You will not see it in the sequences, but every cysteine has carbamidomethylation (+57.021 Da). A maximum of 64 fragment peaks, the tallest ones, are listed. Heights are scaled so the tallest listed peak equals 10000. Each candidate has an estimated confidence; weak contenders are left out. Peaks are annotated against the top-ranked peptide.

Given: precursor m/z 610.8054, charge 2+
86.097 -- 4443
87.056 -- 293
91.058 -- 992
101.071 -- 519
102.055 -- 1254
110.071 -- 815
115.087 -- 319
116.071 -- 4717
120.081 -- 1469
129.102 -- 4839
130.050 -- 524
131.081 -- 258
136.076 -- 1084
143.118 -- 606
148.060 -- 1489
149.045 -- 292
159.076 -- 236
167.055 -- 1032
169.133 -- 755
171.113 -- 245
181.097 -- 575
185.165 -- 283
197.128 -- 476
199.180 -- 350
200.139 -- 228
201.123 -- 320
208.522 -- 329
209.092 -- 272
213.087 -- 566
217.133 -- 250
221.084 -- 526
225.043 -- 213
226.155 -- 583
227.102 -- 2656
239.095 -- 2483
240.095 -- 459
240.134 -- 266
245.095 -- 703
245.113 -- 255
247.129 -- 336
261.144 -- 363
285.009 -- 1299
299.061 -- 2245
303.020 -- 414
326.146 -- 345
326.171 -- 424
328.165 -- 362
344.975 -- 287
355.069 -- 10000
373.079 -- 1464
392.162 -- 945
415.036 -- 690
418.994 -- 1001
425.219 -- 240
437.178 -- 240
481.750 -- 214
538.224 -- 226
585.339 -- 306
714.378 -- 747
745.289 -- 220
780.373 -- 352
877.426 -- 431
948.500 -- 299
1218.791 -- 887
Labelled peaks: 102.055 [imm(E)], 116.071 [y(1)], 120.081 [imm(F)], 136.076 [imm(Y)], 181.097 [b(2)-CH4SO], 227.102 [y(2)-H2O], 245.095 [b(2)], 245.113 [y(2)], 326.171 [y(3)-H2O], 328.165 [b(3)-CH4SO], 392.162 [b(3)], 425.219 [b(4)-CH4SO], 585.339 [internal PKYPV], 714.378 [y(6)-H2O], 780.373 [b(6)], 877.426 [b(7)]
Top hit: M(+15.99)PFPKYPVEP (confidence 90%) or MP(+15.99)FPKYPVEP (confidence 10%)
The peaks do not settle the modification site.
Chemical formula: C59H85N11O15S
Precursor error: +1.2 ppm
Explained intensity: 27%
Bonds covered: 6 of 9
From protein: Beta-casein (CSN2, P02666)
Protein positions: 124-133
Organism: Bos taurus
Measured neutral mass: 1219.596 Da

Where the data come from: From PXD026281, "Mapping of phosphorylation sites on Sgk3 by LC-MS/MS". In terms of species, the sample is from Homo sapiens. Sample conditions: strain: HEK 293T cells (expression host); material: purified recombinant Sgk3 protein; extract: GluC digest. Cleaved with Glu-C. The data come from Q Exactive. Peaks come from MaxQuant's processed lists, in which most multiply charged fragments are given as 1+.